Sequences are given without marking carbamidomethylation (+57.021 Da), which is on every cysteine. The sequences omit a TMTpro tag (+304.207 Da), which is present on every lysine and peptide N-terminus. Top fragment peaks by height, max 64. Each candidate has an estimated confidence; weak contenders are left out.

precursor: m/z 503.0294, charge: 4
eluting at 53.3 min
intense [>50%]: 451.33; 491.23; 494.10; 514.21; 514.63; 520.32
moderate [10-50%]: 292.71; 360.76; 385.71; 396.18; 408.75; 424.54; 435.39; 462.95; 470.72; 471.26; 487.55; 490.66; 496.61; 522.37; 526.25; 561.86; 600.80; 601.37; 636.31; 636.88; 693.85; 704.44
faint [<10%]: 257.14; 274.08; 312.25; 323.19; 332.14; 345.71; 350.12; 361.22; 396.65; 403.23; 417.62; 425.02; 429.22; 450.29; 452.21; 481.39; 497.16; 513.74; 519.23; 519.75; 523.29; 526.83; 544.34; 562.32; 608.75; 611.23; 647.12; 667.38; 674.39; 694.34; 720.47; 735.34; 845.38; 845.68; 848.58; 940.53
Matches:
#1 HAADAVAPYADTAK	secure, 99%
Chemical formula: C77[13C]14H143N19[15N]4O27 | Error: +0.5 ppm | Backbone bonds with an ion: 12 of 13 | Observed mass: 2008.088 Da
Peaks accounted for: 257.14 -> b2++ | 292.71 -> b3++ | 312.25 -> y3++ | 350.12 -> b4++ | 385.71 -> b5++ | 435.39 -> b6++ | 451.33 -> y1 | 452.21 -> y1 isotope | 470.72 -> b7++ | 519.23 -> b8++ | 522.37 -> y2 | 523.29 -> y2 isotope | 600.80 -> b9++ | 636.31 -> b10++ | 693.85 -> b11++ | 720.47 -> y4-H2O | 940.53 -> b7

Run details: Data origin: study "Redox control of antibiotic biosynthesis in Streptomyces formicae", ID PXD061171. Sample source (organism): Streptomyces formicae. Conditions of this sample: material: whole-cell biomass; medium: SFM agar; time: 5 days growth. Protein digestion was performed with trypsin. MS instrument: Orbitrap Eclipse | fragmentation: CID. Expect fragment mass errors of up to 0.5 m/z.